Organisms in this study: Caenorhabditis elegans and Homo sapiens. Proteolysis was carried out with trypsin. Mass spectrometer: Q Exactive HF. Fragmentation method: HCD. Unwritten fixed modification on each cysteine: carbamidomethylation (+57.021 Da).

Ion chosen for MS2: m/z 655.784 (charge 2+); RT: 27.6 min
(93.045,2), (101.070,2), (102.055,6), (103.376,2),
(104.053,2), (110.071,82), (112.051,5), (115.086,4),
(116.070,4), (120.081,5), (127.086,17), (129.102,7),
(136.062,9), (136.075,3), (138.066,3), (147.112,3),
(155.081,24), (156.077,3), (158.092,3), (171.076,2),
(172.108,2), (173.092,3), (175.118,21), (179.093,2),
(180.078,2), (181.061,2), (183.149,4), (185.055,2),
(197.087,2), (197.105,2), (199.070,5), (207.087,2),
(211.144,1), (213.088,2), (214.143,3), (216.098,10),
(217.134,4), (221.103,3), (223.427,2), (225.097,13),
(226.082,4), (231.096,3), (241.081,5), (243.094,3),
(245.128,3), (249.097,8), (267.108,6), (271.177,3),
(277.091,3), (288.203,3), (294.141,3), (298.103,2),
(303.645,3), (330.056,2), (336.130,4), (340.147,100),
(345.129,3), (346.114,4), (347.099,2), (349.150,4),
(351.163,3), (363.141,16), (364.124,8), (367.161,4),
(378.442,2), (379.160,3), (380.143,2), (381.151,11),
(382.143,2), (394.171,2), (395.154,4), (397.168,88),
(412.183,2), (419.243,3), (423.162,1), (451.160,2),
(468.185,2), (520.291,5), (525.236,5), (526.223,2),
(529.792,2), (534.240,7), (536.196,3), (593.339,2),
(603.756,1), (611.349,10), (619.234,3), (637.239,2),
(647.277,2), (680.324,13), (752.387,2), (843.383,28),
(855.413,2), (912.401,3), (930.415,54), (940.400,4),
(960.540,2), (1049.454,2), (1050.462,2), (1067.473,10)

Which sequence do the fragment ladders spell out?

The precursor has m/z 655.784 and charge 2+, which gives a neutral mass of 1309.553 Da.

The y ladder begins at 19.018 (water plus a proton) and is read from the C-terminus:
y1 175.118: +156.100 = R
y2 288.203: +113.085 = L/I
y3 419.243: +131.040 = M
y4 520.291: +101.048 = T
y5 680.324: +160.033 = C(+57.02)
y6 843.383: +163.059 = Y
y7 930.415: +87.032 = S
y8 1067.473: +137.058 = H
Difference between MH+ and the last y ion: 243.09 = maybe D + Q, or E + N, or G + W; order not shown

b ladder from the N-terminus, baseline proton = 1.007:
b 381.151: +380.144 = unidentified residues
b 468.185: +87.034 = S

Reading, N- to C-terminus: (243.09 Da)HSYCTMLR (unresolved stretches are given as masses). I and L are not distinguished.

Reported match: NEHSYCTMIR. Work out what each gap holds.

The gap of 243.09 is NE, calculated 243.086.
Peptide mass: 1309.554 Da (calculated).

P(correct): 99%
Peak identities: immonium H 110.07; y7 930.42; y6 843.38; y1 175.12; b3-18 363.14; y5 680.32; b3 381.15; y8 1067.47; a2 216.10; b3-17 364.12; y8^2+ 534.24; immonium E 102.06; y4 520.29; y8-18^2+ 525.24; b2-18 226.08; y2-17 271.18; y7-18 912.40; y2 288.20; immonium Y 136.08; y3 419.24; y1-17 158.09; b4 468.19; y8-18 isotope 1050.46; y8-18 1049.45; b4-17 451.16; immonium M 104.05